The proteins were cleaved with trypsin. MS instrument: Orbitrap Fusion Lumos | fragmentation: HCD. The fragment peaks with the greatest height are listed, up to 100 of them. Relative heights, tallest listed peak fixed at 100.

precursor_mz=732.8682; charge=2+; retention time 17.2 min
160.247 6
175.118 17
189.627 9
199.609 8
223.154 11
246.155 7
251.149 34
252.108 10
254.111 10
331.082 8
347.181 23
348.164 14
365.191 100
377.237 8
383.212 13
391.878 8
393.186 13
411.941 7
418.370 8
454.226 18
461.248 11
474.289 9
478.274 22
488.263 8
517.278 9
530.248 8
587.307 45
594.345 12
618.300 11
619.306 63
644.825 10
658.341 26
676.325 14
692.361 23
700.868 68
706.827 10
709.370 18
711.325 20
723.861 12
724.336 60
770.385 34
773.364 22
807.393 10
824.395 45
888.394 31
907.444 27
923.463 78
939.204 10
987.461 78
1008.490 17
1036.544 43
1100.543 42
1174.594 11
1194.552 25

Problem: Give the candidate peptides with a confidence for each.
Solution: LNHLVDDKM(+15.99)HAR (confidence 99%)

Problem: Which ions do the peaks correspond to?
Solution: 175.118 (y1), 223.154 (internal-HL-CO), 246.155 (y2), 251.149 (internal-HL), 252.108 (internal-NH), 347.181 (b3-H2O), 348.164 (b3-NH3), 365.191 (b3), 383.212 (y3), 461.248 (b4-NH3), 478.274 (b4), 530.248 (y4), 587.307 (y10-CH4SO²⁺), 594.345 (y5-CH4SO), 619.306 (y10²⁺), 658.341 (y5), 676.325 (y11²⁺), 692.361 (b6), 700.868 (precursor-CH4SO²⁺), 709.370 (y6-CH4SO), 723.861 (precursor-H2O²⁺), 773.364 (y6), 807.393 (b7), 824.395 (y7-CH4SO), 888.394 (y7), 923.463 (y8-CH4SO), 987.461 (y8), 1036.544 (y9-CH4SO), 1100.543 (y9)

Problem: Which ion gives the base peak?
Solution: That's b3 at m/z 365.191, in other words the first 3 residues (LNH), charge 1+.

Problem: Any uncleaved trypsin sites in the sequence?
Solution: 1, C-terminal to K8.